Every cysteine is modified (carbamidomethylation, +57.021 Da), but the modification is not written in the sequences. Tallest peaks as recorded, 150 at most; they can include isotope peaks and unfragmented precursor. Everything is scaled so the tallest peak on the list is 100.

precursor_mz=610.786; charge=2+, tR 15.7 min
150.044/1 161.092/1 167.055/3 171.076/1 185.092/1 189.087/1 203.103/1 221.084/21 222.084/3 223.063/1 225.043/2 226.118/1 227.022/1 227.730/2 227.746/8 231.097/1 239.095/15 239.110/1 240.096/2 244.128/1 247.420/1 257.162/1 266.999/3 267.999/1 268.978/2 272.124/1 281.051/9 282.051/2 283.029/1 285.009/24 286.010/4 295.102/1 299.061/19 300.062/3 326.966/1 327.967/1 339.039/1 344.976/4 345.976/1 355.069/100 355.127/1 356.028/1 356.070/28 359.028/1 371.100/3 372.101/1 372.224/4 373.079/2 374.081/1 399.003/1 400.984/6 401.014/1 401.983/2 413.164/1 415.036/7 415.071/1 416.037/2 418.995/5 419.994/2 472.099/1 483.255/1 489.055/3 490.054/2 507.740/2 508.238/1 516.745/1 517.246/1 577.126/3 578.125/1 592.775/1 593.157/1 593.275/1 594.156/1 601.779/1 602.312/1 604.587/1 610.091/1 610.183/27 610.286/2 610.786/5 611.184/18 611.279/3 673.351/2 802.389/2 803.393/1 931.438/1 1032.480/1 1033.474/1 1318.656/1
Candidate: TSTEEATEPQK, 90%
Modified residues: none
Calculated monoisotopic mass: 1219.5568 Da
Matched intensity: 6%
Bonds covered: 6 of 10
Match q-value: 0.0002
Neutral mass: 1219.557 Da
Order not shown by the fragments: T1-S2, T7-E8, P9-K11
Peaks accounted for: y(3) = 372.22, y(5) = 602.31, y(6) = 673.35, y(7) = 802.39, y(8) = 931.44, y(9) = 1032.48, y(9)^2 = 516.75, b(2) = 189.09, y(2)-H2O = 257.16, y(4)-H2O = 483.26, y(9)-H2O^2 = 507.74, b(2)-H2O = 171.08, b(3)-H2O = 272.12, a(2) = 161.09, p-H2O^2 = 601.78, p^2 = 610.79, y(9)-H2O^2 iso1 = 508.24, y(9)^2 iso1 = 517.25, y(7) iso1 = 803.39

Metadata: The peptides come from proteins digested with trypsin. Fragmentation type: HCD.